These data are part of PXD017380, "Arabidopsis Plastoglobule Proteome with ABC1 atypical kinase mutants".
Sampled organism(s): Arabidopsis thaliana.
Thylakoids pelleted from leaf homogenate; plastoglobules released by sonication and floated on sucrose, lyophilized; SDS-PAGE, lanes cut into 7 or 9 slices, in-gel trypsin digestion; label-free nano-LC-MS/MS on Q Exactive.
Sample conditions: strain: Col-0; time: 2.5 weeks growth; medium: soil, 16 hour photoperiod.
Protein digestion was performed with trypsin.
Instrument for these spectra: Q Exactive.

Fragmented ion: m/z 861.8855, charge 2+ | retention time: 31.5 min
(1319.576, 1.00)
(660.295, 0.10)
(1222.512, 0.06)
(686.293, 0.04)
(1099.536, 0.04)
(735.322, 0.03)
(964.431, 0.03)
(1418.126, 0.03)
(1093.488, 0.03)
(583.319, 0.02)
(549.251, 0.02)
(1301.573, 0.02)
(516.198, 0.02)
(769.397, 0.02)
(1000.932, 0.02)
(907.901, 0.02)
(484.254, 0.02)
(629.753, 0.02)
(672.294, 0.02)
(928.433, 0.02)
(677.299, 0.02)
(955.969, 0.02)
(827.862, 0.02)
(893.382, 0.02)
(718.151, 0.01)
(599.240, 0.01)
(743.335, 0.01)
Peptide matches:
#1 ANAFPEETQWSEGEK (confidence 0.90)
Modified residues: none
Theoretical neutral mass: 1721.7533 Da
Share of listed intensity explained: 76%
Backbone bonds with an ion: 6 of 14
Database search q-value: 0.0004
Observed mass: 1721.756 Da
Residues whose order the peaks leave open: A1-F4, T8-Q9, S11-K15
Annotated peaks:
(1319.576, 1.00) "y11"
(660.295, 0.10) "y11 2+"
(1222.512, 0.06) "y10"
(686.293, 0.04) "unassigned"
(1099.536, 0.04) "unassigned"
(735.322, 0.03) "y6"
(964.431, 0.03) "y8"
(1418.126, 0.03) "unassigned"
(1093.488, 0.03) "y9"
(583.319, 0.02) "unassigned"
(549.251, 0.02) "y5"
(1301.573, 0.02) "y11-H2O"
(516.198, 0.02) "unassigned"
(769.397, 0.02) "unassigned"
(1000.932, 0.02) "unassigned"
(907.901, 0.02) "unassigned"
(484.254, 0.02) "unassigned"
(629.753, 0.02) "unassigned"
(672.294, 0.02) "unassigned"
(928.433, 0.02) "unassigned"
(677.299, 0.02) "unassigned"
(955.969, 0.02) "unassigned"
(827.862, 0.02) "unassigned"
(893.382, 0.02) "unassigned"
(718.151, 0.01) "unassigned"
(599.240, 0.01) "unassigned"
(743.335, 0.01) "unassigned"